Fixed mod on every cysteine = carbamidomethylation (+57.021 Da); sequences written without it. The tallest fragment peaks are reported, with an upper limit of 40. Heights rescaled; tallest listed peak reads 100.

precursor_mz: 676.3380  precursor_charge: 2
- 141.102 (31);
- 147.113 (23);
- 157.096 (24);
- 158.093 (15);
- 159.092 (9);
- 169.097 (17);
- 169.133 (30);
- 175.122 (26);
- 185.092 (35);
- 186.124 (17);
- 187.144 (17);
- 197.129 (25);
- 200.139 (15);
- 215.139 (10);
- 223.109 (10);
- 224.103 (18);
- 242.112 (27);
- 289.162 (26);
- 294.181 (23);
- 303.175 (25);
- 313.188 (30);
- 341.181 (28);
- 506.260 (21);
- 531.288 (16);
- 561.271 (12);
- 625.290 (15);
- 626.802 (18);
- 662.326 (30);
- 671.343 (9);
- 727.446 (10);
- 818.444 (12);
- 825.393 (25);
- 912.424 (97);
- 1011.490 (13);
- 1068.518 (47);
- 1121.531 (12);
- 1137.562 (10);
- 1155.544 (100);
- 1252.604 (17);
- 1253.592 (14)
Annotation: y1 +R (175.122), y2 +N (289.162), y4 +LE (531.288), y5 +M (662.326), y6 +Y (825.393), y7 +S (912.424), y8 +V (1011.490), y9 +G (1068.518), y10 +S (1155.544), y11 +P (1252.604), y11++ (626.802), b2 +VP (197.129), b4 +SG (341.181), y1-NH3 (158.093), a2 (169.133), a4 (313.188), int. GV (157.096), int. PS (185.092), int. PSG-H2O (224.103), int. PSG (242.112)
First choice: VPSGVSYMLENR
Conf.: high, 99%
Modified residues: none
Molecular formula: C58H94N16O19S
Calculated mass: 1350.6602 Da
Explained intensity: 67%
Observed mass: 1350.661 Da

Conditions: Sample origin: Cupriavidus metallidurans CH34. Digestion enzyme: trypsin. Instrument and fragmentation method: Orbitrap Exploris 480, HCD.